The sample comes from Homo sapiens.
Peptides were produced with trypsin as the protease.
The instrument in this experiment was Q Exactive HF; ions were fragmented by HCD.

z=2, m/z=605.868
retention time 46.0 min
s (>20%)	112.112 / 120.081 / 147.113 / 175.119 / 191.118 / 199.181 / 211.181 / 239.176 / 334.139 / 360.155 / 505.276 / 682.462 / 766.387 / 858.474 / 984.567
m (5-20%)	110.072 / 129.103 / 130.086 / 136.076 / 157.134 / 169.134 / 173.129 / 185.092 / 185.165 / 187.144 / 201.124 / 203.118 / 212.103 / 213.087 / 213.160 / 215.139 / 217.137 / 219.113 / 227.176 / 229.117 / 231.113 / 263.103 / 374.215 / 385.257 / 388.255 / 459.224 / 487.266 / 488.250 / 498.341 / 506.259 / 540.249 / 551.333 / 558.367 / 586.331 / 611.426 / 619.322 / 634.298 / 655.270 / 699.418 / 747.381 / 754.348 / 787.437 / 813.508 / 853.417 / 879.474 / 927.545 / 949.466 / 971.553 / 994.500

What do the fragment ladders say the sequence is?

Since the precursor at m/z 605.868 has charge 2+, its neutral mass is 1209.721 Da.

From the C-terminus, the y series, with water plus one proton (19.018) as its origin:
y1 175.119: +156.101 = R
y3 385.257: +210.138 = a gap (could be L/I + P, in either order)
y4 498.341: +113.084 = L/I
y5 611.426: +113.085 = L/I
y6 682.462: +71.036 = A
y7 813.508: +131.046 = M
y8 927.545: +114.037 = N
y9 984.567: +57.022 = G
The gap from the last y ion to the whole peptide (MH+) is 226.16, which corresponds to tentatively L/I + L/I

From these steps alone: [226.16 Da]GNMALL[210.138 Da]R. L is written for L/I.

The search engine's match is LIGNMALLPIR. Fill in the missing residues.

LI weighs 226.168, for the gap of 226.16.
PI weighs 210.137, for the gap of 210.138.
The whole peptide comes to 1209.727 Da, against 1209.721 measured.

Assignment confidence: 0.90
Explained peaks: {"y1": 175.119, "a2": 199.181, "b2": 227.176, "y3": 385.257, "y4": 498.341, "y5": 611.426, "y6": 682.462, "y7": 813.508, "y8": 927.545, "y9": 984.567}
Probably co-isolated: AFDLFNPNFK [z=2] - y1 147.113, b2 219.113, b3 334.139, y4 505.276, y5 619.322, y6 766.387, y7 879.474, y8 994.500